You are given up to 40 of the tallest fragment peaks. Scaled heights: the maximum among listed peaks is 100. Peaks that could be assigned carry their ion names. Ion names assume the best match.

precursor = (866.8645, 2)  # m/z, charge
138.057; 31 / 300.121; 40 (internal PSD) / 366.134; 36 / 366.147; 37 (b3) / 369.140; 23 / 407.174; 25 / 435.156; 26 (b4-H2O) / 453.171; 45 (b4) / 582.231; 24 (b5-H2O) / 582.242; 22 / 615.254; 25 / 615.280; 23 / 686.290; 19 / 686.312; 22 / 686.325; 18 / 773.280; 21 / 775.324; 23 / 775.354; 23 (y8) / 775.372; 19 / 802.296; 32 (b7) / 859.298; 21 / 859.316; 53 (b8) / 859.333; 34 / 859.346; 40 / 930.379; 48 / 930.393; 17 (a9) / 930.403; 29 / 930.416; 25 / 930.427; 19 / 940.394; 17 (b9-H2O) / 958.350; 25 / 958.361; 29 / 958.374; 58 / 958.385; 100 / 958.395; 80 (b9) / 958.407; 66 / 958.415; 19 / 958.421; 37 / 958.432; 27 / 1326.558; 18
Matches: {"[+42.0106]-ADHSFSDGVPSDSVEAA": 0.90}
Molecular formula: C72H105N19O31
Theoretical neutral mass: 1731.7224 Da
Precursor mass error: -4.6 ppm
Backbone bonds with an ion: 5 of 16
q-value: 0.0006
Protein: Nucleosome assembly protein 1-like 4 (NAP1L4, Q99733)
Residues: 2-18
Neutral mass: 1731.714 Da
Stretches of unproven order: A1-H3, F5-D7, P10-A17

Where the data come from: The sample was prepared from Homo sapiens. Sample conditions: run type: fraction series; strain: IHW09090; material: HLA-homozygous B lymphoblastoid cells; medium: RPMI with 15% fetal bovine serum and sodium pyruvate; extract: HLA-DQ-bound peptides (SPVL3 antibody affinity eluate); fraction: RP-HPLC fraction 19. The samples were not digested with a protease. Note that the instrument was TripleTOF 5600.